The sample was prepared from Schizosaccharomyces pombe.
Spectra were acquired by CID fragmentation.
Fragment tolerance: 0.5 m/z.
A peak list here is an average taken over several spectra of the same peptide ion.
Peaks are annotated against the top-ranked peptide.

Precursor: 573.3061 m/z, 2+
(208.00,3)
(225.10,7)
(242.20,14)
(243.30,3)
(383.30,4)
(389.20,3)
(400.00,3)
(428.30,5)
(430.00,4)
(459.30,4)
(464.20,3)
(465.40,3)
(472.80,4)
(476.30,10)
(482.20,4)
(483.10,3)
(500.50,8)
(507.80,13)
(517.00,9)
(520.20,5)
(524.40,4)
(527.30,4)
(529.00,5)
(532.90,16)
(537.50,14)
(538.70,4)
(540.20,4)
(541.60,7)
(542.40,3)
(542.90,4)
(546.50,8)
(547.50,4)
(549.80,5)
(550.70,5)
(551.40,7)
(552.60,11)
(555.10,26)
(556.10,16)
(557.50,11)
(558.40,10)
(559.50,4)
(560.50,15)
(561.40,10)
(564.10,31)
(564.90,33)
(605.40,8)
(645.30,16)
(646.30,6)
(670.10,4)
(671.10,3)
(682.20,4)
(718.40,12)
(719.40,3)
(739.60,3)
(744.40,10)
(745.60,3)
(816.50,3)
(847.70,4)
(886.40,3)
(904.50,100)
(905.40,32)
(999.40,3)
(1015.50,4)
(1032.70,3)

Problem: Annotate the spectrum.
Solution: 389.20 [y3 +LEK]; 476.30 [y4 +S]; 605.40 [y5 +E]; 718.40 [y6 +I]; 904.50 [y8 +GE]; 1032.70 [y9 +Q]; 517.00 [y9++]; 242.20 [b2 +IQ]; 428.30 [b4 +GE]; 459.30 [y4-NH3]; 886.40 [y8-H2O]; 1015.50 [y9-NH3]; 507.80 [y9-H2O++]; 225.10 [b2-NH3]; 524.40 [b5-NH3]; 564.10 [precursor-H2O++]; 719.40 [y6 isotope]; 905.40 [y8 isotope]

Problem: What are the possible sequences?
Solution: IQGEIESLEK, very strong, 99%

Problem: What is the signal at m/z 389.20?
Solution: What appears at m/z 389.20 is y3, namely the last 3 residues (LEK), charge 1+.

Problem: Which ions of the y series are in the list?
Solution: y3, y4, y5, y6, y8 and y9.